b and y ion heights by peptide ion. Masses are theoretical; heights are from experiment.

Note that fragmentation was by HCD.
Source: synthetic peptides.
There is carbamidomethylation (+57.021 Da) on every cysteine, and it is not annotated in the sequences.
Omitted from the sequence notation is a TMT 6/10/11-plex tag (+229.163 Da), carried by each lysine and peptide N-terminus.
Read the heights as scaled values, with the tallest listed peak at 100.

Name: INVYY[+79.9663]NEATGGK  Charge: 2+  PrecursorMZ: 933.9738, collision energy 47
343.25	57	b1
376.28	21	y1
433.30	13	y2
457.30	100	b2
490.32	27	y3
556.37	32	b3
591.37	17	y4
662.40	11	y5
719.43	17	b4
791.45	3	y6
905.49	3	y7
962.46	2	b5
1076.50	1	b6
1205.54	1	b7

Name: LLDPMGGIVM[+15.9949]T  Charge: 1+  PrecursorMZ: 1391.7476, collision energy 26
343.25	3	b1
456.34	6	b2
571.37	100	b3
668.42	2	b4
799.46	18	b5
821.39	28	y8
856.48	10	b6
913.50	14	b7
936.42	5	y9
1026.59	37	b8
1049.50	3	y10
1125.65	46	b9
1272.69	22	b10

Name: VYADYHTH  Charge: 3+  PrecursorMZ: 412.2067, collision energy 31
156.08	27	y1
197.60	21	y3^2+
257.12	32	y2
279.13	22	y4^2+
329.24	90	b1
394.18	21	y3
492.30	76	b2
557.25	11	y4
563.34	31	b3
672.27	8	y5
678.37	100	b4
841.43	9	b5

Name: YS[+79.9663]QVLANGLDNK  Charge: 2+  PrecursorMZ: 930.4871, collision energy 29
376.28	49	y1
393.23	37	b1
490.32	100	y2
560.23	10	b2
605.35	18	y3
775.45	34	y5
787.36	28	b4
889.49	31	y6
900.44	34	b5
960.53	46	y7
971.48	15	b6
1073.62	42	y8
1085.52	12	b7
1172.68	15	y9
1300.74	18	y10

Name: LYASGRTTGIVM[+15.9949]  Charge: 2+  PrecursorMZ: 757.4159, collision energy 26
166.05	11	y1
265.12	22	y2
343.25	44	b1
506.32	22	b2
577.35	11	b3
625.36	22	b10^2+
674.89	100	b11^2+
1008.51	11	y10
1171.58	33	y11